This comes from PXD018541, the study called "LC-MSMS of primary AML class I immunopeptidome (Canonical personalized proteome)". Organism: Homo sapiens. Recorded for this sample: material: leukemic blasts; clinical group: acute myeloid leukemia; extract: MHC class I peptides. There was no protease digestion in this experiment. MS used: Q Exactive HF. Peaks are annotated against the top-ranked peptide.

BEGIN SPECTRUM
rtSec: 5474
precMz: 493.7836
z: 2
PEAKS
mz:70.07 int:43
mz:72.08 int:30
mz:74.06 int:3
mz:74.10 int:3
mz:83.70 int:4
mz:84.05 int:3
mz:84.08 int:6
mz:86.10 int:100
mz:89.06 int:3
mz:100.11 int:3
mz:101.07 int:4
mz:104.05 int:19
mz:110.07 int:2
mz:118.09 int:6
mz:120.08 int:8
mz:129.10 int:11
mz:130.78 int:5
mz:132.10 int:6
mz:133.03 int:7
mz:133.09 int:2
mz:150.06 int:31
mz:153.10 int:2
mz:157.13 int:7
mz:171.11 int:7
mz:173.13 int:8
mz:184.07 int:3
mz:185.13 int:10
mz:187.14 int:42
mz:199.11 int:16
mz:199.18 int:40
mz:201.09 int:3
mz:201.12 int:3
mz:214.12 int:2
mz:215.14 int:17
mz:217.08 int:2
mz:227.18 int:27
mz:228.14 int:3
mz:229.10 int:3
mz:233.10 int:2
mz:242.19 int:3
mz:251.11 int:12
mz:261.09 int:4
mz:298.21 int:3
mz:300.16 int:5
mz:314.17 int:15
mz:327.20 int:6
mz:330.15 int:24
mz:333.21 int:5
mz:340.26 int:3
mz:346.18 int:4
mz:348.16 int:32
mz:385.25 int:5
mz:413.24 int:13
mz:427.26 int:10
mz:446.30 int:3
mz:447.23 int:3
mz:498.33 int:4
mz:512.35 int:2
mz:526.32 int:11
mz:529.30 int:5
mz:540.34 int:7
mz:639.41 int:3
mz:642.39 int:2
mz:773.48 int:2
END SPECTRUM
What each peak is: {"70.07": "imm P", "72.08": "imm V", "74.06": "imm T", "84.05": "imm E-H2O", "86.10": "imm L/I", "104.05": "imm M", "150.06": "y1", "157.13": "internal LA-CO", "171.11": "internal PT-CO", "185.13": "internal LA", "199.11": "internal PT", "199.18": "a2", "201.09": "internal AE", "227.18": "b2", "233.10": "y2-H2O", "251.11": "y2", "298.21": "internal LLA", "300.16": "internal AEV", "314.17": "internal LAE", "330.15": "y3-H2O", "340.26": "b3", "348.16": "y3", "413.24": "internal LAEV", "427.26": "internal LLAE", "447.23": "y4", "512.35": "a5", "540.34": "b5", "639.41": "b6"}
Best match: ILLAEVPTM
Confidence: almost certain
Next best: none close
Modified residues: none
Chemical formula: C45H79N9O13S
Theoretical neutral mass: 985.5518 Da
Mass error: +0.9 ppm
Share of listed intensity explained: 69%
Protein match: DNA-directed RNA polymerases I and III subunit RPAC1 (POLR1C, O15160)
Residues: 79-87
Protein's organism: Homo sapiens
Residues the ladder does not order: A4-E5